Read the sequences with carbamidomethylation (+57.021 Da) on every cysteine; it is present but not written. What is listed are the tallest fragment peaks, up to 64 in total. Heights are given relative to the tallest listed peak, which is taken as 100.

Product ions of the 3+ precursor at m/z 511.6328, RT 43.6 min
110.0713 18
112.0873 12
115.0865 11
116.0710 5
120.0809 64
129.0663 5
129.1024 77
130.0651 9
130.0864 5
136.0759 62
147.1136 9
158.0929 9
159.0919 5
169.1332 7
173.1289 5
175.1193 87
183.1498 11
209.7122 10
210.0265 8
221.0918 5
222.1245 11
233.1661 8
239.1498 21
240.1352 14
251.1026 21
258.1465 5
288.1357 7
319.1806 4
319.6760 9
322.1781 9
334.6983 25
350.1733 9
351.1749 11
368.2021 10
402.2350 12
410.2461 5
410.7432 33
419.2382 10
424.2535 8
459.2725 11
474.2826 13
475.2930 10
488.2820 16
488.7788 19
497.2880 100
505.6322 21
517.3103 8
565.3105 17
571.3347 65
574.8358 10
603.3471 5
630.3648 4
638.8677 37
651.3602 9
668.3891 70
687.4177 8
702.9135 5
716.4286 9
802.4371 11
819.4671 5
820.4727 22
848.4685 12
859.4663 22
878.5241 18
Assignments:
175.12: y1
668.39: y5
571.33: y4
120.08: b2-H2O 2+
638.87: y10 2+
334.70: y5 2+
239.15: b2-H2O
505.63: prec-H2O 3+
878.52: y7
240.14: b2-NH3
474.28: y3
112.09: imm(R-NH3)
848.47: b7-NH3
368.20: b6-NH3 2+
574.84: y9 2+
158.09: y1-NH3
651.36: y5-NH3
319.68: b5-NH3 2+
424.25: b7-H2O 2+
159.09: imm(W)
702.91: y11 2+
319.18: b5-H2O 2+
Candidate sequences:
#1 QKQNRPIPPWIR, 99%
Modifications: none
Theoretical neutral mass: 1531.8736 Da
Precursor error: +2.0 ppm
Share of listed intensity explained: 45%
Cleavages seen: 8 of 11
Observed mass: 1531.877 Da
Order not shown by the fragments: N4-R5, P6-I7, W10-I11

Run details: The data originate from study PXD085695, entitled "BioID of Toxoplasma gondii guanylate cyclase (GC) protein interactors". Taxon: Toxoplasma gondii RH. Conditions of this sample: strain: RH; material: tachyzoites (purified from human foreskin fibroblasts); treatment: biotin 160 µM; time: 18 h; medium: D10 medium on human foreskin fibroblasts; extract: streptavidin pull-down of biotinylated proteins, on-bead trypsin digest. Enzymatic digestion was performed using trypsin. The instrument used was Q Exactive.